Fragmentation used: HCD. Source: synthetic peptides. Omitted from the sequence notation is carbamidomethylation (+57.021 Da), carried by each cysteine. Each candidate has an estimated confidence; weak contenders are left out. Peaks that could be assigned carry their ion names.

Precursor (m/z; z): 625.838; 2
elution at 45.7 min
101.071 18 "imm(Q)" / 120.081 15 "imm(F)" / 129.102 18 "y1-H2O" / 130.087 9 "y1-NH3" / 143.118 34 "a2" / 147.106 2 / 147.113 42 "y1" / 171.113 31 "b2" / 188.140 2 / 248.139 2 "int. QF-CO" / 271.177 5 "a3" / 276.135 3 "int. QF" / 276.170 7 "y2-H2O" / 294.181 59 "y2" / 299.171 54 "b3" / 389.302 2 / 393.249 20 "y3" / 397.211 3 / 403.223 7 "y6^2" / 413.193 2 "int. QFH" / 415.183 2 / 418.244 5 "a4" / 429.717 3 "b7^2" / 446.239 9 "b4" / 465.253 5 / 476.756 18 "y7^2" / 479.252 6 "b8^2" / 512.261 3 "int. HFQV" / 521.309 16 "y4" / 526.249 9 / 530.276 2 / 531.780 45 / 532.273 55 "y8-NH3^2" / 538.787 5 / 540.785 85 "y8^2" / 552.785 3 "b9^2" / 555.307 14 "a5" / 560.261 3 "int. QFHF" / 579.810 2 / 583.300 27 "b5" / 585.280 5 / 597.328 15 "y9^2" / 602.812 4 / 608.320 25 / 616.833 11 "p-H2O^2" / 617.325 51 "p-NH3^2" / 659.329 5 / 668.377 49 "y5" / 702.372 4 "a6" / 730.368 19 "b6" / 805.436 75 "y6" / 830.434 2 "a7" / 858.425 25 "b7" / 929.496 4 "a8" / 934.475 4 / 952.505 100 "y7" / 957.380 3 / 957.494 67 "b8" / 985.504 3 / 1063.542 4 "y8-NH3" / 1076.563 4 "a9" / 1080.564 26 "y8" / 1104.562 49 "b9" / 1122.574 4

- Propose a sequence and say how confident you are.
  GLQFHFQVFK, 99%

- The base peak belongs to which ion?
  m/z 952.505 is due to y7, that is, the last 7 residues (FHFQVFK), charge 1+.

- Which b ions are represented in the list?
  b2, b3, b4, b5, b6, b7, b8 and b9.

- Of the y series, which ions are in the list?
  y1, y2, y3, y4, y5, y6, y7, y8 and y9.

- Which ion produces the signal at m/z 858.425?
  m/z 858.425: b7, the first 7 residues (GLQFHFQ), charge 1+.